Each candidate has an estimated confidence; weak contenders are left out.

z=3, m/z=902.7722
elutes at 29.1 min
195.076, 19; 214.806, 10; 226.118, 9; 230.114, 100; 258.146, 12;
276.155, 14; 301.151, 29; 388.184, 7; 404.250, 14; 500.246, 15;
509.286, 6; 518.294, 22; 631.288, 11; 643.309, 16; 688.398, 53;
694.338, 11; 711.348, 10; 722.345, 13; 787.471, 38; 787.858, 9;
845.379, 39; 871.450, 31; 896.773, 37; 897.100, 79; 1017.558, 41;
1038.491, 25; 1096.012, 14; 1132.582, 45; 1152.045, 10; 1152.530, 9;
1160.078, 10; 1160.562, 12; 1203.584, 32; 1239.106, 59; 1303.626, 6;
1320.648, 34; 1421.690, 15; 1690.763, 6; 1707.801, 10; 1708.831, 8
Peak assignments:
* 230.11 = b2
* 258.15 = y2-H2O
* 276.16 = y2
* 301.15 = b3
* 388.18 = b4
* 404.25 = y3
* 500.25 = b9^2
* 509.29 = y9^2
* 518.29 = y4
* 643.31 = b12^2
* 688.40 = y6
* 711.35 = y13^2
* 722.35 = b14^2
* 787.47 = y7
* 787.86 = b15^2
* 845.38 = b16^2
* 896.77 = parent-H2O^3
* 897.10 = parent-NH3^3
* 1017.56 = y9
* 1038.49 = y19^2
* 1096.01 = y20^2
* 1132.58 = y10
* 1152.05 = b22^2
* 1160.08 = y21^2
* 1203.58 = y22^2
* 1239.11 = y23^2
* 1303.63 = y12-NH3
* 1320.65 = y12
* 1421.69 = y13
* 1707.80 = y16
Possible sequences:
#1 TQASKDRPDATNTGMDTEVGLNKEK: 99%
Modifications: none
Chemical formula: C109H184N34O44S
Monoisotopic mass: 2705.2926 Da
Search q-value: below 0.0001
Protein: Telomeric repeat-binding factor 1 (Terf1, P70371)
Residues: 258-282
Measured neutral mass: 2705.295 Da

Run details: Species: Mus musculus. Sample conditions: material: nuclear extract; extract: GFP-trap immunoprecipitate. Digestion: trypsin. Note that the data were acquired on Q Exactive HF-X with HCD fragmentation.